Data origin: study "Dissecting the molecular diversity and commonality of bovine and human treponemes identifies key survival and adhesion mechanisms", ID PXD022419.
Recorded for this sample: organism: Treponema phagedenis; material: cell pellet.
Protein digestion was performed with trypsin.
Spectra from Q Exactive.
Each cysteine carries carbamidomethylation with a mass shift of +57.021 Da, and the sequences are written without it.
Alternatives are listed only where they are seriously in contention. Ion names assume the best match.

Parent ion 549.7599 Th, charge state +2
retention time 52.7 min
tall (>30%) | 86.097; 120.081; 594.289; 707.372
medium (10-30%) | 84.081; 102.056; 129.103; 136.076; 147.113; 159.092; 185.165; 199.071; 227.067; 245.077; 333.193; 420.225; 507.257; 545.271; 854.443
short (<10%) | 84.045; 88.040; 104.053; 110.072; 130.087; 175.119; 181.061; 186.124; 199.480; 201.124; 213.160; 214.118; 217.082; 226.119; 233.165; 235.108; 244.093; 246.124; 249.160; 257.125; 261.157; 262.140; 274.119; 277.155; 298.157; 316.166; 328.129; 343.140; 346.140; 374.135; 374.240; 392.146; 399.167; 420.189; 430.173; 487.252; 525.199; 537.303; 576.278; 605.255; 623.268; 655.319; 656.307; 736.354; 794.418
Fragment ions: 594.289 (y5+), 120.081 (imm F), 86.097 (imm L/I), 707.372 (y6+), 245.077 (b2+), 333.193 (y2+), 159.092 (imm W), 129.103 (y1-H2O+), 507.257 (y4+), 854.443 (y7+), 147.113 (y1+), 227.067 (b2-H2O+), 420.225 (y3+), 84.081 (imm K-NH3), 102.056 (a1+), 84.045 (imm E-H2O), 217.082 (a2+), 130.087 (y1-NH3+), 576.278 (y5-H2O+), 374.135 (b3-H2O+), 316.166 (y2-NH3+), 201.124 (internal LS), 392.146 (b3+), 246.124 (internal SW-CO), 274.119 (internal SW), 88.040 (imm D)
Proposed peptides:
* EDFLSSSWK, secure
Modified residues: none | Matched intensity: 72% | Bonds covered: 7 of 8 | Source protein: Alpha/beta fold hydrolase (FUT82_12860, A0A0B7GWZ7) | Observed mass: 1097.505 Da | Order not fixed by the main ion series: E1-D2